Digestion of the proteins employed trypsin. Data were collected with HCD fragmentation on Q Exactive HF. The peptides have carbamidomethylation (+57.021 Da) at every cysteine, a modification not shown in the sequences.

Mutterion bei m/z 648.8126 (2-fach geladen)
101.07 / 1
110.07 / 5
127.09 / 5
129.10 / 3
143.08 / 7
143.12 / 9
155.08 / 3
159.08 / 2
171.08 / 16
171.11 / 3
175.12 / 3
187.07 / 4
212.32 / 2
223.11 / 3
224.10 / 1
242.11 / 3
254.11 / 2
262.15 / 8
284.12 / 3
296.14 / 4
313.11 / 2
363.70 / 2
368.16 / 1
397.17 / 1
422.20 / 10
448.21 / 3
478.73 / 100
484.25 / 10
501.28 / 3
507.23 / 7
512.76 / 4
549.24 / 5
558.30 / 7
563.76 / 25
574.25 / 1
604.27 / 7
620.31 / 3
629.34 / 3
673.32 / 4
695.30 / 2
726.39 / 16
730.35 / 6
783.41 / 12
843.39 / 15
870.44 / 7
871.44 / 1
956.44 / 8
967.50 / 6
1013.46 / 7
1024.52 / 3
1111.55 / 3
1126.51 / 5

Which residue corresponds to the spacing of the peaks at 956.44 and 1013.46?
For a gap of 57.02, the match is glycine (G), with residue mass 57.02.

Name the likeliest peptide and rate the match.
GLP(ox)GP(ox)P(ox)GPQGESR
P(correct): 90%

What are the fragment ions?
101.07 → imm Q
127.09 → internal GP-CO
143.08 → internal P(ox)G-CO
143.12 → a2
155.08 → internal GP
159.08 → internal GE-CO
171.08 → internal P(ox)G
171.11 → b2
175.12 → y1
187.07 → internal GE
262.15 → y2
284.12 → internal P(ox)GP(ox)
397.17 → internal P(ox)GP(ox)P(ox)
422.20 → y8++
448.21 → y4
478.73 → y9++
507.23 → y10++
563.76 → y11++
673.32 → y6
730.35 → y7
843.39 → y8
956.44 → y9
1013.46 → y10
1126.51 → y11

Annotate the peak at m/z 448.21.
That peak, m/z 448.21, is y4: the last 4 residues (GESR), charge 1+.